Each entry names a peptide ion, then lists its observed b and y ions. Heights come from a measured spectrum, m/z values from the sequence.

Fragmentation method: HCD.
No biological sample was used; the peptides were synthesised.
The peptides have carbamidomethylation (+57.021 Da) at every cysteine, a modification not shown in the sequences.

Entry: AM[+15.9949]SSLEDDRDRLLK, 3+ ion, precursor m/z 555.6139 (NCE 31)
219.080	80	b2
306.112	20	b3
400.759	50	y6^2
458.272	180	y7^2
515.786	20	y8^2
529.382	20	y4
580.307	40	y9^2
636.849	70	y10^2
680.365	160	y11^2
723.881	999	y12^2
797.399	40	y13^2

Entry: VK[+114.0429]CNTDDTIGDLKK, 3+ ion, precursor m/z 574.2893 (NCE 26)
147.113	90	y1
275.208	40	y2
337.216	120	y6^2
342.214	140	b2
359.171	130	b5^2
387.740	150	y7^2
388.292	130	y3
416.685	80	b6^2
445.253	140	y8^2
474.198	190	b7^2
502.767	50	y9^2
503.319	60	y4
524.722	270	b8^2
553.290	70	y10^2
560.340	999	y5
616.287	80	b4
667.288	40	b11^2
673.424	430	y6
690.327	509	y12^2
717.335	60	b5
774.472	230	y7
811.396	240	y13^2
832.362	110	b6
889.499	300	y8
947.389	170	b7
1004.526	190	y9
1048.436	260	b8

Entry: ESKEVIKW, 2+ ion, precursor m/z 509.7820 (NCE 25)
205.097	999	y1
217.082	60	b2
333.192	470	y2
345.177	30	b3
401.745	230	y6^2
407.737	90	b7^2
445.261	370	y7^2
446.276	130	y3
474.219	90	b4
545.345	130	y4
573.288	200	b5
674.387	190	y5
686.372	420	b6
802.482	90	y6
814.467	400	b7
889.514	30	y7

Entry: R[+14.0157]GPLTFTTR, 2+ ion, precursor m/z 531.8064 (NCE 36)
175.119	999	y1
228.146	90	b2
270.169	20	b5^2
276.167	100	y2
377.214	70	y3
394.227	50	b7^2
418.237	100	y7^2
438.282	170	b4
446.748	50	y8^2
524.283	160	y4
539.330	450	b5
625.330	340	y5
686.398	410	b6
738.414	170	y6
787.446	280	b7
835.467	490	y7
888.494	270	b8
892.489	769	y8

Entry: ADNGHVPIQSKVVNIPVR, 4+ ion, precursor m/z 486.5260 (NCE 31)
175.119	190	y1
186.124	140	y3^2
187.071	90	b2
248.101	10	b5^2
274.187	80	y2
297.635	10	b6^2
346.162	30	b7^2
371.240	999	y3
450.614	30	y12^3
462.803	30	y8^2
484.324	80	y4
487.260	310	b14^3
495.195	150	b5
506.319	50	y9^2
529.323	20	y14^3
548.330	20	y15^3
570.348	60	y10^2
574.296	20	b11^2
586.344	50	y16^3
590.328	10	b17^3
594.263	270	b6
598.367	180	y5
623.831	50	b12^2
624.687	70	y17^3
626.890	40	y11^2
673.365	50	b13^2
675.417	220	y12^2
691.316	40	b7
697.436	230	y6
724.951	60	y13^2
730.386	60	b14^2
796.504	190	y7
804.400	50	b8
924.599	30	y8
932.458	40	b9
1011.631	60	y9
1019.490	20	b10
1139.690	20	y10

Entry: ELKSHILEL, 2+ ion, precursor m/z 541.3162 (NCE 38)
132.102	240	y1
243.134	999	b2
261.145	70	y2
298.164	50	b5^2
354.706	50	b6^2
371.229	20	b3
374.229	20	y3
411.248	20	b7^2
458.261	40	b4
595.320	420	b5
624.372	10	y5
708.404	220	b6
711.404	20	y6
821.488	50	b7
839.499	50	y7

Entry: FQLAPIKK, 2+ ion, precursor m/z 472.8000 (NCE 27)
147.113	80	y1
275.208	80	y2
276.134	719	b2
389.218	130	b3
399.266	90	y7^2
460.255	40	b4
485.345	310	y4
556.382	320	y5
669.466	999	y6
797.524	50	y7

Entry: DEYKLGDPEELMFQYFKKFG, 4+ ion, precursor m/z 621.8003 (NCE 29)
223.108	140	y2
245.077	539	b2
313.687	20	y5^2
351.203	130	y3
395.218	30	y6^2
399.204	40	y9^3
408.140	60	b3
411.187	80	b7^2
436.898	20	y10^3
459.248	70	y7^2
459.714	80	b8^2
479.298	90	y4
524.235	70	b9^2
532.782	350	y8^2
536.235	40	b4
555.278	999	y13^3
588.756	70	b10^2
593.620	40	y14^3
598.302	569	y9^2
626.366	100	y5
649.319	80	b5
650.322	30	y16^3
654.844	559	y10^2
693.020	130	y17^3
706.341	100	b6
719.365	879	y11^2
747.375	410	y18^3
783.887	240	y12^2
789.429	160	y6
821.368	739	b7
832.413	430	y13^2
889.927	30	y14^2
917.488	100	y7
918.420	160	b8
974.979	220	y16^2
1047.463	110	b9
1064.556	80	y8
1176.505	90	b10
1195.597	40	y9